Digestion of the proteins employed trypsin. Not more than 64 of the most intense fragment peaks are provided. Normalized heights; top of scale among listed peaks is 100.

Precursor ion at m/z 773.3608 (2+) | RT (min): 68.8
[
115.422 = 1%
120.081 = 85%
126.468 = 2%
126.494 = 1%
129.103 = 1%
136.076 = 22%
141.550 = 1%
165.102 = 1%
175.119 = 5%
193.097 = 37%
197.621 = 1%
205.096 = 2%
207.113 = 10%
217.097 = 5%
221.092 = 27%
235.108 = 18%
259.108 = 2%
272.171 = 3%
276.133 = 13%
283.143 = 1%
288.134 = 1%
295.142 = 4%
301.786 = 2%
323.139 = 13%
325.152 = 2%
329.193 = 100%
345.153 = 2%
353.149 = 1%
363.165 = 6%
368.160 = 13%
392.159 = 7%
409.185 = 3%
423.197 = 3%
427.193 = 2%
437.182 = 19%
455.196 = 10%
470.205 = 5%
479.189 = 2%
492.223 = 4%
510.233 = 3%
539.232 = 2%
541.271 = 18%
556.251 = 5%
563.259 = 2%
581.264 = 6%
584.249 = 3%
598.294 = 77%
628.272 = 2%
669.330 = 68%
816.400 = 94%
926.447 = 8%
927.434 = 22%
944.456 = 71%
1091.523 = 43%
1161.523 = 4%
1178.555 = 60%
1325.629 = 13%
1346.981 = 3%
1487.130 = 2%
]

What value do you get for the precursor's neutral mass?
1544.707 Da, calculated as (m/z − 1.00728) × 2.

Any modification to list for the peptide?
Nope.

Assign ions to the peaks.
| m/z | ion |
|---|---|
| 175.119 | y1 +R |
| 272.171 | y2 +P |
| 329.193 | y3 +G |
| 541.271 | y5 +PD |
| 598.294 | y6 +G |
| 669.330 | y7 +A |
| 816.400 | y8 +F |
| 944.456 | y9 +Q |
| 1091.523 | y10 +F |
| 1178.555 | y11 +S |
| 1325.629 | y12 +F |
| 221.092 | b2 +GY |
| 368.160 | b3 +F |
| 455.196 | b4 +S |
| 427.193 | y4-NH3 |
| 581.264 | y6-NH3 |
| 926.447 | y9-H2O |
| 927.434 | y9-NH3 |
| 1161.523 | y11-NH3 |
| 437.182 | b4-H2O |
| 584.249 | b5-H2O |
| 193.097 | a2 |
| 207.113 | int. FS-CO |
| 217.097 | int. FS-H2O |
| 235.108 | int. FS |
| 276.133 | int. FQ |
| 345.153 | int. SFQ-H2O |
| 363.165 | int. SFQ |
| 510.233 | int. FSFQ |
| 120.081 | immonium F |
| 136.076 | immonium Y |

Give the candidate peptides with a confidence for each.
GYFSFQFAGPDGPR
Match confidence: near certain, 99%
Could also be: none